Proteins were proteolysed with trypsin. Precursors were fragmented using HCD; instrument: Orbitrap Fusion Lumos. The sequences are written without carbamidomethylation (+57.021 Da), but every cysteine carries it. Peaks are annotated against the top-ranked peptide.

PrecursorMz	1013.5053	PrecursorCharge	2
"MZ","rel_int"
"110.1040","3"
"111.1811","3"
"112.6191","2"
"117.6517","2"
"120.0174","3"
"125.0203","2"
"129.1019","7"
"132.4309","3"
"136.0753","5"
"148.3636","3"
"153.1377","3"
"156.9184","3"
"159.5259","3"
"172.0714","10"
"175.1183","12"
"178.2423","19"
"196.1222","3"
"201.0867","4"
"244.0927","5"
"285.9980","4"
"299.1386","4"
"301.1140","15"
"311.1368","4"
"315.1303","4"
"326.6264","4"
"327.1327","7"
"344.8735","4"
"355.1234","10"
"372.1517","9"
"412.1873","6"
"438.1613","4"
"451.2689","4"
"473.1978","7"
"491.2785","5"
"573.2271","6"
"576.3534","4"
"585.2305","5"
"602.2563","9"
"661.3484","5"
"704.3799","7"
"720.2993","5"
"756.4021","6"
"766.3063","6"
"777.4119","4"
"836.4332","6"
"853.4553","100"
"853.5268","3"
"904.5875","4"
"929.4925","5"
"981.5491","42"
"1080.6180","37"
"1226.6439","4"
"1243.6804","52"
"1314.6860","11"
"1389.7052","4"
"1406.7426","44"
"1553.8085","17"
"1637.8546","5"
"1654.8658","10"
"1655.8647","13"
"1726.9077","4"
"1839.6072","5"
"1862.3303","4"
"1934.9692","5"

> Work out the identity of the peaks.
* 175.12 = y1
* 451.27 = y3
* 756.40 = y6
* 853.46 = y7
* 981.55 = y8
* 491.28 = y8^2
* 1080.62 = y9
* 1243.68 = y10
* 1406.74 = y11
* 1553.81 = y12
* 777.41 = y12^2
* 1654.87 = y13
* 172.07 = b2
* 301.11 = b3
* 372.15 = b4
* 473.20 = b5
* 836.43 = y7-NH3
* 1226.64 = y10-NH3
* 1389.71 = y11-NH3
* 355.12 = b4-NH3
* 602.26 = b6-H2O
* 766.31 = b7-NH3
* 201.09 = internal EA
* 244.09 = internal NE
* 299.14 = internal YY-CO
* 311.14 = internal FY
* 315.13 = internal NEA
* 327.13 = internal YY
* 412.19 = internal TFY
* 136.08 = imm. Y
* 1655.86 = y13+i

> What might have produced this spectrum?
GNEATFYYVKPGTFYLR, almost certain, 99%

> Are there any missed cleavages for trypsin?
No.

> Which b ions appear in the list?
b2, b3, b4 and b5.